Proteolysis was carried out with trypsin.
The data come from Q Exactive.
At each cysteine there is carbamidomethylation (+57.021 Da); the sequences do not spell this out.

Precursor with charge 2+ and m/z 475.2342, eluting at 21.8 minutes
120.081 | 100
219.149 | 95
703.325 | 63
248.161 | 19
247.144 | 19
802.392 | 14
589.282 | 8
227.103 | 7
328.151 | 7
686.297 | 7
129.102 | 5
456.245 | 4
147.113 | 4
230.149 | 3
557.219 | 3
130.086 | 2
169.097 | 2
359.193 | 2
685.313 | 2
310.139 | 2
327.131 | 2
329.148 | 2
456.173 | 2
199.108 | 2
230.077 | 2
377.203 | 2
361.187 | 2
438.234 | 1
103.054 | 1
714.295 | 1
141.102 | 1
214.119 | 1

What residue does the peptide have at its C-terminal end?
The residue is lysine (K).

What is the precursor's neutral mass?
Evaluating 2 × (m/z − 1.00728) gives 948.454 Da.

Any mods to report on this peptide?
Nope.

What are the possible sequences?
FVNDPETK
Reliability: 0.99

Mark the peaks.
147.113 y1 | 248.161 y2 | 377.203 y3 | 589.282 y5 | 703.325 y6 | 802.392 y7 | 247.144 b2 | 361.187 b3 | 129.102 y1-18 | 130.086 y1-17 | 230.149 y2-18 | 359.193 y3-18 | 456.245 y4-18 | 685.313 y6-18 | 686.297 y6-17 | 219.149 a2 | 199.108 int. PE-28 | 214.119 int. VN | 227.103 int. PE | 230.077 int. ND | 310.139 int. PET-18 | 327.131 int. NDP | 328.151 int. PET | 329.148 int. VND | 456.173 int. NDPE | 120.081 F immonium

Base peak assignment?
At m/z 120.081 the ion is F immonium, which denotes the immonium ion of phenylalanine.

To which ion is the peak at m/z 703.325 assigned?
Assignment for m/z 703.325: y6, i.e. the last 6 residues (NDPETK), charge 1+.